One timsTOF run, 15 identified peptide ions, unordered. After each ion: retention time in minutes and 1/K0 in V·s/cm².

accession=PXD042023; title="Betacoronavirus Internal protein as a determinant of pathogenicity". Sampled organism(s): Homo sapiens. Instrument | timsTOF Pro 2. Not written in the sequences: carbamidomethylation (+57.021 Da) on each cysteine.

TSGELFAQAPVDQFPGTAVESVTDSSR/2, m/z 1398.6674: 47.1 min, 1/K0 1.382
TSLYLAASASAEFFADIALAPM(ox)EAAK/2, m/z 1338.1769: 58.5 min, 1/K0 1.445
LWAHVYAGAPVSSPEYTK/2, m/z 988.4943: 34.4 min, 1/K0 1.166
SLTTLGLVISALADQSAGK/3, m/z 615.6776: 54.5 min, 1/K0 0.926
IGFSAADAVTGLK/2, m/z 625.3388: 39.3 min, 1/K0 0.953
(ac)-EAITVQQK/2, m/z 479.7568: 37.9 min, 1/K0 0.819
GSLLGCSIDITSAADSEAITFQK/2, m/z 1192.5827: 47.9 min, 1/K0 1.276
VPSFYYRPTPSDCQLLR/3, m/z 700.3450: 38.5 min, 1/K0 0.900
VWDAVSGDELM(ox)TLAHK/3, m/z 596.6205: 38.2 min, 1/K0 0.864
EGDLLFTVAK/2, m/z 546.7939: 39.4 min, 1/K0 0.867
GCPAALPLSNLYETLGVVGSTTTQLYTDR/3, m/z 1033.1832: 56.6 min, 1/K0 1.212
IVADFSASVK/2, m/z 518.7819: 28.8 min, 1/K0 0.839
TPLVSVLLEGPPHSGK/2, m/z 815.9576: 41.2 min, 1/K0 1.133
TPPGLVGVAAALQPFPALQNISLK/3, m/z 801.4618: 55.2 min, 1/K0 0.949
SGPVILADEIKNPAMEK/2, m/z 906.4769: 36.6 min, 1/K0 1.151